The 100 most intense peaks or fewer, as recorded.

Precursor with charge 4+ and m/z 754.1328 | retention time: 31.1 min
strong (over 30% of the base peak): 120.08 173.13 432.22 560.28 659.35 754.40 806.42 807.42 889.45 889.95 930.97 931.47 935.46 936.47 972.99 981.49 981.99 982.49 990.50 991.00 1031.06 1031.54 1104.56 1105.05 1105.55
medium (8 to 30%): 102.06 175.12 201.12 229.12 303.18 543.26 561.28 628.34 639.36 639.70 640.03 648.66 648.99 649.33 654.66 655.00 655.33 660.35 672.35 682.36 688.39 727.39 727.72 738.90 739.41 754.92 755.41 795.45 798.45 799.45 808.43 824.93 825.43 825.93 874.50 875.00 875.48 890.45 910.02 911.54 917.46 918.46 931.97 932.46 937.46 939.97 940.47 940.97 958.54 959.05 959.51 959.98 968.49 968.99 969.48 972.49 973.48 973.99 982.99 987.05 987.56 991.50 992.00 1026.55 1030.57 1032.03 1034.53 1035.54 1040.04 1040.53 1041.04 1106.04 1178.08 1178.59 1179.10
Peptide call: SLGRVDGLINNSHLGDETTVEFVQEGAR
Estimated probability: 0.99
Next best: n/a
Mods: none | Elemental formula: C127H205N39O46 | Calculated monoisotopic mass: 3012.4901 Da | Precursor mass error: +4.0 ppm | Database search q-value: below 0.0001 | Neutral mass: 3012.502 Da | Residues whose order the peaks leave open: S1-L2, G3-D6, G7-L8, N10-H13, G15-D16, G26-A27
Fragment matches: y1 +R 175.12; y3 +GA 303.18; y4 +E 432.22; y5 +Q 560.28; y6 +V 659.35; y7 +F 806.42; y8 +E 935.46; y9 +V 1034.53; b2 +SL 201.12; b6 628.34; b8 +GL 798.45; b9 +I 911.54; b13^2 682.36; b14^2 +L 738.90; b16^2 +GD 824.93; b17^2 +E 889.45; b18^2 +T 939.97; b19^2 +T 990.50; b20^2 +V 1040.04; b21^2 +E 1104.56; b22^2 +F 1178.08; y5-NH3 543.26; y8-H2O 917.46; b18-H2O^2 930.97; b19-H2O^2 981.49; a2 173.13; internal VE 229.12; immonium E 102.06; immonium F 120.08; y5 13C 561.28; y6 13C 660.35; b14^2 13C 739.41; b8 13C 799.45; y7 13C 807.42; y7 13C2 808.43; b16^2 13C 825.43; b16^2 13C2 825.93; b17^2 13C 889.95; b17^2 13C2 890.45; b18-H2O^2 13C 931.47; b18-H2O^2 13C2 931.97; b18-H2O^2 13C3 932.46; y8 13C 936.47; b18^2 13C 940.47; b18^2 13C2 940.97; b19-H2O^2 13C 981.99; b19-H2O^2 13C2 982.49; b19-H2O^2 13C3 982.99; b19^2 13C 991.00; b19^2 13C2 991.50; b19^2 13C3 992.00; y9 13C 1035.54; b20^2 13C 1040.53; b20^2 13C2 1041.04; b22^2 13C 1178.59; b22^2 13C2 1179.10

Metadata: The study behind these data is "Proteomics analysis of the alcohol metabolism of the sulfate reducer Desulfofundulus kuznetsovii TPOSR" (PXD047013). Taxon: Desulfofundulus sp. TPOSR. Experimental condition: strain: TPOSR (DSM 110707); genome: GCF_011393055.1; material: cells; treatment: lactate (20 mM) as electron donor; time: mid-exponential phase. Protease: trypsin. Mass spectrometer Orbitrap Exploris 480, fragmentation HCD.